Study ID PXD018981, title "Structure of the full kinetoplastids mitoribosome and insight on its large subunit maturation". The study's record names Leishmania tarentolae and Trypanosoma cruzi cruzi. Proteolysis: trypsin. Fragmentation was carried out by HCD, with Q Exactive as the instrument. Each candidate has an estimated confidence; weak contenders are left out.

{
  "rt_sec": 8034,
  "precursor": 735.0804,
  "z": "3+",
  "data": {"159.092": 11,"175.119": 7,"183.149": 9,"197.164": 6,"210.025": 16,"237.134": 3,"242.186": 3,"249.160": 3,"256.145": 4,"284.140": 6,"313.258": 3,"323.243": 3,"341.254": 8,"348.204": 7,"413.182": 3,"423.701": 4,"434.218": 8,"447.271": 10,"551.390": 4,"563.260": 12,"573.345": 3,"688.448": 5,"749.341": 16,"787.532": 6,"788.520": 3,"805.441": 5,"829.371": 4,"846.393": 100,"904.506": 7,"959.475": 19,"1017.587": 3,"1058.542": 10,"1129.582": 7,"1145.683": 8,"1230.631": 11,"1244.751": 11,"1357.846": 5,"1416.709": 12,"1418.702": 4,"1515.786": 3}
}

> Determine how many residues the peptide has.
The peptide has 18 residues.

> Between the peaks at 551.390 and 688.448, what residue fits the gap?
gap=137.058; residue=histidine (H); residue mass=137.059

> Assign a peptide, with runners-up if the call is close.
1. KIVPLHVWTAVLPWEMQR | 99%

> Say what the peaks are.
846.393 y6, 959.475 y7, 749.341 y5, 563.260 y4, 1416.709 y11, 1230.631 y10, 1244.751 b11, 159.092 imm(W), 447.271 int(VPLH), 1058.542 y8, 1145.683 b10, 341.254 b3, 434.218 y3, 1129.582 y9, 175.119 y1, 348.204 int(PLH), 284.140 int(PW), 1357.846 b12, 688.448 b6, 829.371 y6-NH3, 551.390 b5, 256.145 int(PW-CO), 423.701 y6^2+, 242.186 b2, 573.345 b10^2+, 313.258 a3, 413.182 int(PWE), 1515.786 y12, 237.134 int(HV), 323.243 b3-H2O

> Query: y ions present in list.
y1, y3, y4, y5, y6, y7, y8, y9, y10, y11 and y12.

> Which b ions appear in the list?
b2, b3, b5, b6, b10, b11 and b12.

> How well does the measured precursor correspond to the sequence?
Calculated m/z 735.0785 implies an error of +2.6 ppm.